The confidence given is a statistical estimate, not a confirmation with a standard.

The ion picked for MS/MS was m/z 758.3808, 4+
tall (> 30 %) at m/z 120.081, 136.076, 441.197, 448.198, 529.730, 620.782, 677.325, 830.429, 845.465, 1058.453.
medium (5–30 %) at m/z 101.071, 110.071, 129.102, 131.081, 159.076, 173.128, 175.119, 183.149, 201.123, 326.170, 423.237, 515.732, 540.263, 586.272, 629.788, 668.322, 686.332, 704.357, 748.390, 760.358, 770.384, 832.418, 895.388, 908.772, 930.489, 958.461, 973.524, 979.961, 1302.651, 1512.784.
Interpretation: HREDIEDYISLFPLDDVQ(deam)PSKLMRL [90%]
Modified residues: deamidation on Q18
Formula: C135H212N34O43S
Matched intensity: 59%
Precursor neutral mass: 3029.494 Da
Residues whose order the peaks leave open: H1-D7, F12-D16, V17-L25
What each peak is: 110.07 = immonium H | 120.08 = immonium F | 136.08 = immonium Y | 173.13 = internal IS-CO | 201.12 = internal IS | 326.17 = internal PLD | 441.20 = internal PLDD | 448.20 = b7^2 | 529.73 = b8^2 | 540.26 = internal PLDDV | 586.27 = b9^2 | 620.78 = b10-H2O^2 | 629.79 = b10^2 | 677.33 = b11-H2O^2 | 686.33 = b11^2 | 748.39 = y13-NH3^2 | 895.39 = b7 | 930.49 = y16^2 | 979.96 = b16^2 | 1058.45 = b8

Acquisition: The sample material stems from Homo sapiens. Experimental condition: extract: K-GG peptide immunoprecipitation; dose: 15 mg protein input. The technique used to fragment the peptides was HCD.